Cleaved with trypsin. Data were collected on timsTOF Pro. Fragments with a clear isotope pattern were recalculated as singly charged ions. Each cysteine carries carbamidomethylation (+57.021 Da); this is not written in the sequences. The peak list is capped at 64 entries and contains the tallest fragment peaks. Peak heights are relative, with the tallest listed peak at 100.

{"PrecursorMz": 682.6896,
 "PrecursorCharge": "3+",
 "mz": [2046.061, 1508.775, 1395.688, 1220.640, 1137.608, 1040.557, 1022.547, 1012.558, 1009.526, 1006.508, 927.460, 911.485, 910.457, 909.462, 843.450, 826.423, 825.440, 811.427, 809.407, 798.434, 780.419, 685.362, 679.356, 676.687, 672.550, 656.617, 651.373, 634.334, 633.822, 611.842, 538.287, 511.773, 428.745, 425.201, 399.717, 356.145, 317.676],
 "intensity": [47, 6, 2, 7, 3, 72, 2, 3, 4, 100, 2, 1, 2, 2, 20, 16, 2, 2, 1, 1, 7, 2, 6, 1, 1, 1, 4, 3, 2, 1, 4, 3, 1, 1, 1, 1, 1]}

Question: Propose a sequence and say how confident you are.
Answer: EIHLWFK[+86.0368]PEELIDYK [strong, 90%]

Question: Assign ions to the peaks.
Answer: y5-NH3 2+ (317.676), internal PEE (356.145), y3 (425.201), b7-H2O 2+ (511.773), y4 (538.287), b9 2+ (633.822), y5 (651.373), precursor-H2O 3+ (676.687), b5 (679.356), y6 (780.419), a6 (798.434), b12 2+ (811.427), b6 (826.423), y7 (909.462), y8 (1006.508), a7 (1012.558), b7-H2O (1022.547), b7 (1040.557), b8 (1137.608), y9 (1220.640), b10 (1395.688), b11 (1508.775), precursor (2046.061)

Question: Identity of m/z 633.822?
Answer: For m/z 633.822, the assignment is b9 2+: the first 9 residues (EIHLWFKPE), charge 2+.

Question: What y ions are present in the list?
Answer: y3, y4, y5, y6, y7, y8 and y9.

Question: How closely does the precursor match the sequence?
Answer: The calculated value is m/z 682.6909, and the resulting error is -2.0 ppm.

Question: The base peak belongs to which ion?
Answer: The m/z 1006.508 peak is y8, meaning the last 8 residues (PEELIDYK), charge 1+.